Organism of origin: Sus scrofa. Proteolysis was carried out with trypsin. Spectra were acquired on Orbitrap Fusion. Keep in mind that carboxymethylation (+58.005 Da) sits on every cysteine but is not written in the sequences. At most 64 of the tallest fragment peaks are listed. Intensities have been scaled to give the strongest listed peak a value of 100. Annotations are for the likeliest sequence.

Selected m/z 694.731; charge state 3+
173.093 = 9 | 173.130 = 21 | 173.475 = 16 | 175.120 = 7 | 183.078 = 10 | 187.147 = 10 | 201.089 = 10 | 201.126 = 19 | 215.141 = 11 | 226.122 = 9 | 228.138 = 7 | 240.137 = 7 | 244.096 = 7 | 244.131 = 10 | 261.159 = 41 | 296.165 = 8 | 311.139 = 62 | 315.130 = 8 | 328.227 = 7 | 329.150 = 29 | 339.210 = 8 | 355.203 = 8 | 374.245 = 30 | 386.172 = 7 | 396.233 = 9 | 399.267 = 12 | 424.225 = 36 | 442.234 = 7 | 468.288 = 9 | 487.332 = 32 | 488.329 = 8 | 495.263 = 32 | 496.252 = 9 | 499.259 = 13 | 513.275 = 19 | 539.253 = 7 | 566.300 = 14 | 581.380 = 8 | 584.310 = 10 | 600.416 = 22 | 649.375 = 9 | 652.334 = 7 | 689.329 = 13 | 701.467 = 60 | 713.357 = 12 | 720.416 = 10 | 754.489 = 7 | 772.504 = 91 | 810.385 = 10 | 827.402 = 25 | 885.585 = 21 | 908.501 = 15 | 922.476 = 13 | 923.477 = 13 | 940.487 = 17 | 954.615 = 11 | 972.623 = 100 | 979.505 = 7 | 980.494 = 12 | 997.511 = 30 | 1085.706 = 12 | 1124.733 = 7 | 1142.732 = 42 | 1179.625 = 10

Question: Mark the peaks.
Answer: {"261.159": "y(2)+ +NK", "374.245": "y(3)+ +L", "487.332": "y(4)+ +L", "600.416": "y(5)+ +L", "701.467": "y(6)+ +T", "772.504": "y(7)+ +A", "885.585": "y(8)+ +L", "972.623": "y(9)+ +S", "1085.706": "y(10)+ +I", "1142.732": "y(11)+ +G", "201.089": "b(2)+ +EA", "329.150": "b(3)+ +Q", "442.234": "b(4)+ +L", "513.275": "b(5)+ +A", "584.310": "b(6)+ +A", "713.357": "b(7)+ +E", "827.402": "b(8)+ +N", "940.487": "b(9)+ +L", "997.511": "b(10)+ +G", "244.131": "y(2)-NH3+", "754.489": "y(7)-H2O+", "954.615": "y(9)-H2O+", "183.078": "b(2)-H2O+", "311.139": "b(3)-H2O+", "424.225": "b(4)-H2O+", "495.263": "b(5)-H2O+", "496.252": "b(5)-NH3+", "566.300": "b(6)-H2O+", "922.476": "b(9)-H2O+", "979.505": "b(10)-H2O+", "1179.625": "b(12)-H2O+", "173.093": "a(2)+", "173.130": "internal IS-CO", "187.147": "internal TL-CO", "201.126": "internal IS", "215.141": "internal TL", "228.138": "internal NL", "244.096": "internal EN", "328.227": "internal TLL", "386.172": "internal AAEN", "399.267": "internal LATL", "923.477": "b(9)-H2O+ iso1"}

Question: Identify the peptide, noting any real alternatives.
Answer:
- EAQLAAENLGISLATLLLNK 0.99

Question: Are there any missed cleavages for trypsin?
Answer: Missed sites: 0.

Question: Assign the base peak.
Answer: Peak at m/z 972.623, assigned y(9)+: the last 9 residues (SLATLLLNK), charge 1+.

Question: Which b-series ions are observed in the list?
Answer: b2, b3, b4, b5, b6, b7, b8, b9 and b10.